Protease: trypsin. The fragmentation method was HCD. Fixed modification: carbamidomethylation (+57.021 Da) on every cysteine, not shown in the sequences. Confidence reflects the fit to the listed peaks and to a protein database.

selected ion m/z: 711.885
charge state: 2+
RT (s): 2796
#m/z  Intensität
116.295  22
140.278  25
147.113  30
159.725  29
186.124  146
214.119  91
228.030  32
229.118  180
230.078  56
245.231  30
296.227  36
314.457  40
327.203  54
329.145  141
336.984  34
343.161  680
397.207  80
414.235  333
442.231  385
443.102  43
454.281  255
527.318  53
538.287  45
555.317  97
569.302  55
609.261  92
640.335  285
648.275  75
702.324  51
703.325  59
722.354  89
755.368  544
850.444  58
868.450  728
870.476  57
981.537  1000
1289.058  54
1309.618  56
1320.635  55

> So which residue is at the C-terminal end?
K = lysine.

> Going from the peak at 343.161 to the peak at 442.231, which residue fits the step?
The gap amounts to 99.070; the matching residue is valine (V) at residue mass 99.068.

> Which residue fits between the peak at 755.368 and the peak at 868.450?
A difference of 113.082 is observed; it matches leucine or isoleucine (L/I), residue mass 113.084.

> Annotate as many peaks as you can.
- 147.113: y1 +K
- 454.281: y4 +GHI
- 569.302: y5 +D
- 640.335: y6 +A
- 755.368: y7 +D
- 868.450: y8 +L
- 981.537: y9 +L
- 229.118: b2 +LD
- 343.161: b3 +N
- 442.231: b4 +V
- 555.317: b5 +L
- 850.444: y8-H2O
- 538.287: b5-NH3
- 414.235: a4
- 527.318: a5
- 186.124: internal NV-CO
- 214.119: internal NV
- 230.078: internal DN
- 327.203: internal NVL
- 329.145: internal DNV

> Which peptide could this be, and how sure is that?
LDNVLLDADGHIK
Certainty: 99%
Not ruled out: none close

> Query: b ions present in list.
b2, b3, b4 and b5.